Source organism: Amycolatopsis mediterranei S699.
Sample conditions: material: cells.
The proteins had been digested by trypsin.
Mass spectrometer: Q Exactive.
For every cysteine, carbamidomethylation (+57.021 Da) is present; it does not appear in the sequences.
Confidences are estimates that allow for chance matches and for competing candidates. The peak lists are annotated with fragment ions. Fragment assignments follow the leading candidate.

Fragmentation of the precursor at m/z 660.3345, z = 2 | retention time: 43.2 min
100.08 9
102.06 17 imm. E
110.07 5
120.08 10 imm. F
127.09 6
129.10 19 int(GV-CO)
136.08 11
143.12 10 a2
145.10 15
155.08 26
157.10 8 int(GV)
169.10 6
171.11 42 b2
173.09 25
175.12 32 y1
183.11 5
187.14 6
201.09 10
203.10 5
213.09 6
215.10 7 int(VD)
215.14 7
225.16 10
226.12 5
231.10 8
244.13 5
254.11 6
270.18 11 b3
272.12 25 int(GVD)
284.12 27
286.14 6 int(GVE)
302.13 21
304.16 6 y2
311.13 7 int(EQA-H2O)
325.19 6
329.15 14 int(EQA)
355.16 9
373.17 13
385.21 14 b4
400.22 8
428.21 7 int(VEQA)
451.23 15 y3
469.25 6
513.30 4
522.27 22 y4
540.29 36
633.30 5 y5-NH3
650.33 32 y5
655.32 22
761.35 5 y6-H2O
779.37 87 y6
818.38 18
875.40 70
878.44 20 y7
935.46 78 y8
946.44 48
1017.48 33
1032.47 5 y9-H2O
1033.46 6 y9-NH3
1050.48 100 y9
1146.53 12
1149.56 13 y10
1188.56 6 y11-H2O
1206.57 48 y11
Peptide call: IGVDGVEQAFER
Certainty: almost certain, 99%
Other contenders: -
PTMs: none; Formula: C57H90N16O20; Calculated mass: 1318.6517 Da; Share of listed intensity explained: 57%; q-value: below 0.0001; From protein: Zn-dependent alcohol dehydrogenase class III (RAM_43205, A0A9R0P689); Residues: 341-352; Taxon: Amycolatopsis mediterranei
Likely co-fragmented peptide: ATEAAGYDAFFR [z=2] - 173.09 = b2, 302.13 = b3, 373.17 = b4, 540.29 = y4, 655.32 = y5, 818.38 = y6, 875.40 = y7, 946.44 = y8, 1017.48 = y9, 1146.53 = y10